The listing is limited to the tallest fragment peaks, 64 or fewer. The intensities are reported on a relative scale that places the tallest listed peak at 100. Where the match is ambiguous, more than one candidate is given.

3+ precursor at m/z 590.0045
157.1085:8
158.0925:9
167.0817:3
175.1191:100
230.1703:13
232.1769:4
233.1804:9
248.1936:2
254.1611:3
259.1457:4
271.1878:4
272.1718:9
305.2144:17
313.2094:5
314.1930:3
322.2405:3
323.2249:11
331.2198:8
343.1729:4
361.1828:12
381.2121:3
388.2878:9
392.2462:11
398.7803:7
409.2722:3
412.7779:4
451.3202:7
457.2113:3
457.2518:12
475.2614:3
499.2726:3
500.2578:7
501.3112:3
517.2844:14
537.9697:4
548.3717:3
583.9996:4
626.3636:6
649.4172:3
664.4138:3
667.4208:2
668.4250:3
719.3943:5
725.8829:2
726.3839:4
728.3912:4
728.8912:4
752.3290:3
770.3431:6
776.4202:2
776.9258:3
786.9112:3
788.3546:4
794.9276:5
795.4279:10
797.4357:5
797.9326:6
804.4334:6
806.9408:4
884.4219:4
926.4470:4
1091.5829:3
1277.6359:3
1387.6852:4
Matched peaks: 157.11 y1-H2O+, 158.09 y1-NH3+, 175.12 y1+, 259.15 y4++, 305.21 whole tag, 313.21 y2-H2O+, 314.19 y2-NH3+, 331.22 y2+, 343.17 int GER, 392.25 b1+, 412.78 b2++, 499.27 y4-H2O+, 500.26 y4-NH3+, 517.28 y4+, 584.00 precursor-H2O+++, 626.36 b7++, 719.39 b9++, 926.45 y9-H2O+
Best candidate: (+304.21)-SK(+304.21)PAGSDGERR (confident, 99%)
PTMs: a TMTpro tag on the N-terminus and a TMTpro tag on K2 | Molecular formula: C61[13C]14H128N20[15N]4O24 | Precursor mass error: +1.8 ppm | Explained intensity: 49% | Backbone bonds with an ion: 5 of 10 | From protein: Heterogeneous nuclear ribonucleoprotein U-like protein 2 (Hnrnpul2, Q00PI9) | Species: Mus musculus | Neutral mass: 1766.992 Da | Order taken from the database: P3-D7, G8-E9

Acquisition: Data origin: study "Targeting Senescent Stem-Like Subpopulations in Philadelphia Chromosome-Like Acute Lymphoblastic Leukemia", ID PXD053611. The sample under study is from Mus musculus. The enzyme used for digestion was trypsin. The instrument in this experiment was Q Exactive HF; ions were fragmented by HCD.